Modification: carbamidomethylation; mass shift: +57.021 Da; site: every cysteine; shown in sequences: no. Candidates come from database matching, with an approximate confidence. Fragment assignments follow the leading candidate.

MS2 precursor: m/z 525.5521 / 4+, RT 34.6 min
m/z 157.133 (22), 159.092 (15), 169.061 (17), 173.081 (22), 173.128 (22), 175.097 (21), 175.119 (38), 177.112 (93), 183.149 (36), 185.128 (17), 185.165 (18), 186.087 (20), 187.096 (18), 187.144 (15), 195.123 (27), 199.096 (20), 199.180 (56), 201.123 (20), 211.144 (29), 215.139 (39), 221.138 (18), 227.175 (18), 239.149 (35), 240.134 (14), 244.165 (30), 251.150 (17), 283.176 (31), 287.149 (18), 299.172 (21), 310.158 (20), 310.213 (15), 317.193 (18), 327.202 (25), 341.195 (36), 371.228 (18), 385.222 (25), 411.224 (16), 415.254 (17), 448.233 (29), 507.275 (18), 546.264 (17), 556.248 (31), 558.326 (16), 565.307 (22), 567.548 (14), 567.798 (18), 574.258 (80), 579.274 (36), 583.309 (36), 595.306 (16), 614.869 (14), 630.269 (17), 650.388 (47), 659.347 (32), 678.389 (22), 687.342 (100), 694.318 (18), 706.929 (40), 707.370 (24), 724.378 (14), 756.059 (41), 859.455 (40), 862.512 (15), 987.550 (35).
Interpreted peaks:
- y3, 411.224
- y5, 583.309
- y7, 859.455
- y8, 987.550
- y9^2+, 558.326
- y10^2+, 614.869
- y11^2+, 650.388
- y12^2+, 706.929
- b6, 574.258
- b7, 687.342
- b6-H2O, 556.248
- a6, 546.264
- a7, 659.347
Candidates, best first:
* ERGGSSLLAIKKYITATYK - 99%
PTMs: none; Chemical formula: C95H159N25O28; Error: +0.3 ppm; Order not shown by the fragments: E1-S6, Y13-I14, T15-A16, T17-K19

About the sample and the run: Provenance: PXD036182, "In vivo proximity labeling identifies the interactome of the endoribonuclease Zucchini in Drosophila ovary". The specimen is from Drosophila melanogaster. The sample: material: ovary; genotype: transgenic Zucchini-TurboID; treatment: bait: Zucchini-TurboID; extract: streptavidin-enriched biotinylated peptides. Digestion enzyme: trypsin. Acquisition details: instrument Orbitrap Eclipse, fragmentation HCD.